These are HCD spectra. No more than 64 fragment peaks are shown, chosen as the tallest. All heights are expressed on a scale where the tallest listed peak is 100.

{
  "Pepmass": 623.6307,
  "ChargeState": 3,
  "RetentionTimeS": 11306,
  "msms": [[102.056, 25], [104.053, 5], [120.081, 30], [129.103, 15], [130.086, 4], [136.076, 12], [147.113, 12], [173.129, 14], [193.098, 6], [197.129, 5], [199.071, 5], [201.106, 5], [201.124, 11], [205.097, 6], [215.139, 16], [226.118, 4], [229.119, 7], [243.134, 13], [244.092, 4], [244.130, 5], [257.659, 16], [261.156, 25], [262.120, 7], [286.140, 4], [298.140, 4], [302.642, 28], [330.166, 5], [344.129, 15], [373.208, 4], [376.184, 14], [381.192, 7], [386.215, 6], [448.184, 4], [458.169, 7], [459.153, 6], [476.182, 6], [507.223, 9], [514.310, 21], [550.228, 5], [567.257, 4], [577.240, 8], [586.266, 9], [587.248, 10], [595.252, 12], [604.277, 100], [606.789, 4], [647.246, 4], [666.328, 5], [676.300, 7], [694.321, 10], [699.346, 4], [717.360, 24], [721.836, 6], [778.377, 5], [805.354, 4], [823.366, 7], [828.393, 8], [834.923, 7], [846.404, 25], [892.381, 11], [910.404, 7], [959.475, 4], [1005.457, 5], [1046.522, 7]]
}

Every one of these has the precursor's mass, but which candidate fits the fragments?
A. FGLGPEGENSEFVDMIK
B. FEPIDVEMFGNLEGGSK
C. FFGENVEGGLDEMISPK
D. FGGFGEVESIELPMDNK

D, that is, FGGFGEVESIELPMDNK. Matched b and y ions per candidate: 2 for A, 2 for B, 5 for C and 15 for D.

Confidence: 99%
Fragment annotation:
604.277 → y5
120.081 → Imm-F
302.642 → y5^2+
102.056 → Imm-E
261.156 → y2
846.404 → y7
717.360 → y6
215.139 → internal IE-CO
129.103 → y1-H2O
344.129 → internal PMD
376.184 → y3
173.129 → internal SI-CO
243.134 → internal IE
147.113 → y1
595.252 → b6
892.381 → b9-H2O
201.124 → internal SI
587.248 → y5-NH3
694.321 → b7
586.266 → y5-H2O
507.223 → y4
828.393 → y7-H2O
577.240 → b6-H2O
229.119 → internal EV
458.169 → internal PMDN
262.120 → b3
910.404 → b9
823.366 → b8
1046.522 → y9
205.097 → b2
666.328 → a7
330.166 → internal ESI
244.130 → y2-NH3
104.053 → Imm-M
130.086 → y1-NH3
699.346 → y6-H2O
805.354 → b8-H2O
286.140 → internal GEV
567.257 → a6